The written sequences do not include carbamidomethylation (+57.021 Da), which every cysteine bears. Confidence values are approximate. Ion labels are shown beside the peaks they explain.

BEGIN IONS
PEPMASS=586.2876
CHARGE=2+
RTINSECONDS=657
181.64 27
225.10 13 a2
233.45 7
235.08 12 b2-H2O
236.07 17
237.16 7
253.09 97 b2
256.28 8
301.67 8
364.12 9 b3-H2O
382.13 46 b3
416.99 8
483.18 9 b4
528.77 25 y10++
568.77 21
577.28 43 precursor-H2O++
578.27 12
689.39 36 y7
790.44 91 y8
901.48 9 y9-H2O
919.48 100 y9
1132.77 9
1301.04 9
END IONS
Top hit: DHETGGLVTSR
Confidence in the match: 90%
Lower-ranked matches: none
Monoisotopic mass: 1170.5629 Da
Backbone bonds with an ion: 4 of 10
Residues the ladder does not order: G5-R11

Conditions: Sample species: Saccharomyces cerevisiae. Sample conditions: strain: BY4741; material: isolated vacuoles; genotype: wild type; time: stationary phase. Proteins were cut into peptides with trypsin. The fragmentation method was HCD, and the measurements were made on Orbitrap Eclipse.